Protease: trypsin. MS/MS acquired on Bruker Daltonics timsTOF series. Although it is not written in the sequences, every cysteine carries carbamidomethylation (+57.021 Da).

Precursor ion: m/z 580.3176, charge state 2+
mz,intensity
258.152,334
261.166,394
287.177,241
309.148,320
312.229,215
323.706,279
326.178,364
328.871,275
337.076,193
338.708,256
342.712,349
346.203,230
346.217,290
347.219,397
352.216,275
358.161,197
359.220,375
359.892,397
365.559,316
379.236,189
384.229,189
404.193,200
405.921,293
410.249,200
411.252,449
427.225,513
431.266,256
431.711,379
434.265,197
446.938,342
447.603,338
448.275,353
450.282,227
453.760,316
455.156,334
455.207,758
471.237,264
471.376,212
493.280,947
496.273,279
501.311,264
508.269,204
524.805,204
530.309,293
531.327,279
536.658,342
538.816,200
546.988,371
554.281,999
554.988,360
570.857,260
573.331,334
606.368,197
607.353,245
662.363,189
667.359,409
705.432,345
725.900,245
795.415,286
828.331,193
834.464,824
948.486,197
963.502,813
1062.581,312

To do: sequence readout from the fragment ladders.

Neutral precursor mass: 1158.621 Da, from m/z 580.3176 at charge 2+.

y series | from C-terminus | start H2O + H+ (19.018):
y? 346.203: +327.185 = a stretch that the mass alone does not identify
y? 493.280: +147.077 = F
y? 606.368: +113.088 = L/I
y? 705.432: +99.064 = V
y? 834.464: +129.032 = E
y? 963.502: +129.038 = E
y? 1062.581: +99.079 = V
The last y ion falls 97.05 short of MH+, which corresponds to P

b fragments, read from the N-terminus, starting with one proton (1.007):
b? 455.207: +454.200 = a stretch that the mass alone does not identify
b? 554.281: +99.074 = V
b? 667.359: +113.078 = L/I

Partial sequence: PVEEVLF{327.185}. Read L as L or I.

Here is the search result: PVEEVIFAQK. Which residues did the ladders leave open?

AQK accounts for the 327.185 gap (calc. 327.191).
The whole peptide comes to 1158.628 Da, against 1158.621 measured.

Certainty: near certain
Interpreted peaks: y(3) (346.203), internal VEE (358.161), b(4) (455.207), y(4) (493.280), b(5) (554.281), y(5) (606.368), b(6) (667.359), y(6) (705.432), y(7) (834.464), y(8) (963.502), y(9) (1062.581)